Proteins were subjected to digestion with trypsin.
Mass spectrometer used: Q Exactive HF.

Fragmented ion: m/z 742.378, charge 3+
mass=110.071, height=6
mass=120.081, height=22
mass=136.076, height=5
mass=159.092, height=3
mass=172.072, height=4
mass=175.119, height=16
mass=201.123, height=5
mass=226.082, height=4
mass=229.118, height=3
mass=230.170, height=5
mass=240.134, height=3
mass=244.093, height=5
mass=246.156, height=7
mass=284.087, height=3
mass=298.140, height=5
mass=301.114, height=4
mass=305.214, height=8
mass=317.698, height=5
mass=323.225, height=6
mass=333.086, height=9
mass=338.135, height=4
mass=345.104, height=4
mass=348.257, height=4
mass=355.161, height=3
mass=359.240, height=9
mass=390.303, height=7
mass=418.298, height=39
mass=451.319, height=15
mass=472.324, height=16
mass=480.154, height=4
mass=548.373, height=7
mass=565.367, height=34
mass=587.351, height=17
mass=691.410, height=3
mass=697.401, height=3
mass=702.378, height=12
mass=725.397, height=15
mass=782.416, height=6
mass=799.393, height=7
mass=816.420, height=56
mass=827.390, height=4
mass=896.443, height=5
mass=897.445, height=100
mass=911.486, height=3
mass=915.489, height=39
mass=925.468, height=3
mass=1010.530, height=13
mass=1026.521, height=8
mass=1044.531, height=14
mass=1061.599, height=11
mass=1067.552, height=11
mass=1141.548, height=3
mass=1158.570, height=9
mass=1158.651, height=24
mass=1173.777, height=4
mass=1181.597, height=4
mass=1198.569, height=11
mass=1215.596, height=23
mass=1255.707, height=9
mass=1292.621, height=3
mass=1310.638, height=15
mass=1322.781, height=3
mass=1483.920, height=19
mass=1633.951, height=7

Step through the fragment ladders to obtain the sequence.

For the precursor at m/z 742.378 in charge state 3+, the neutral mass is 2224.112 Da.

In the y series, reading runs from the C-terminus and begins at water plus a proton (19.018):
y1 175.119: +156.101 = R
y2 246.156: +71.037 = A
y3 359.240: +113.084 = L/I
y4 472.324: +113.084 = L/I
y5 587.351: +115.027 = D
y6 702.378: +115.027 = D
y7 816.420: +114.042 = N
y8 915.489: +99.069 = V
y9 1044.531: +129.042 = E
y10 1158.570: +114.039 = N
y11 1215.596: +57.026 = G
Spacing between the final y ion and MH+: 1009.52 = a gap that this step does not resolve

b series, N-terminal end first, starting from the mass of a proton (1.007):
b1 418.298: +417.291 = L/I with the terminal +304.21
b2 565.367: +147.069 = F
b3 725.397: +160.030 = C(+57.02)
b4 782.416: +57.019 = G
b5 897.445: +115.029 = D
b6 1010.530: +113.085 = L/I
b7 1067.552: +57.022 = G
b8 1181.597: +114.045 = N
b9 1310.638: +129.041 = E

The peptide assignment is (tmtpro)-IFC(cam)GDLGNEVNDDILAR, for which the calculated mass is 2224.112 Da. Caveat: nothing in these steps tells L from I.

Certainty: 99%
Annotated peaks: Imm-F 120.08 | int(GN) 172.07 | y1 175.12 | int(DL-CO) 201.12 | int(NE-H2O) 226.08 | int(DL) 229.12 | int(NE) 244.09 | y2 246.16 | int(GNE) 301.11 | cleaved tag 305.21 | int(C(cam)GD) 333.09 | int(NDD) 345.10 | y3 359.24 | a1 390.30 | b1 418.30 | y4 472.32 | int(FC(cam)GD) 480.15 | b2 565.37 | y5 587.35 | a3 697.40 | y6 702.38 | b3 725.40 | b4 782.42 | y7-NH3 799.39 | y7 816.42 | b5 897.45 | y8 915.49 | b6 1010.53 | y9-H2O 1026.52 | y9 1044.53 | b7 1067.55 | y10-NH3 1141.55 | y10 1158.57 | b8 1181.60 | y11-NH3 1198.57 | y11 1215.60 | b9-H2O 1292.62 | b9 1310.64